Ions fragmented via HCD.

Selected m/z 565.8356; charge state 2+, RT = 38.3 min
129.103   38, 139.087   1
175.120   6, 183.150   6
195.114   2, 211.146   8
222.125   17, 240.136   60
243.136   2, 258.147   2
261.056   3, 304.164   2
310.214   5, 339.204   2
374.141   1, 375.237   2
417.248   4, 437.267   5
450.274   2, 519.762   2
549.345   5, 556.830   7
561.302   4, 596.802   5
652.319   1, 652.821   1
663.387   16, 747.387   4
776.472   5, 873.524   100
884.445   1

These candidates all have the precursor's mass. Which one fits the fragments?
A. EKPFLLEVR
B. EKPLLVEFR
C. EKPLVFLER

The answer is C. b and y ion matches: 5 for A, 6 for B and 8 for C.

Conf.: confident, 99%
Ions assigned: {"y1": 175.120, "y2": 304.164, "y3": 417.248, "y5": 663.387, "y6": 776.472, "y7": 873.524, "y7^2": 437.267, "b2": 258.147, "b2-H2O": 240.136, "b4-H2O": 450.274, "b5-H2O": 549.345, "precursor-H2O^2": 556.830, "internal PL-CO": 183.150, "internal PL": 211.146, "internal LE": 243.136, "internal PLV": 310.214}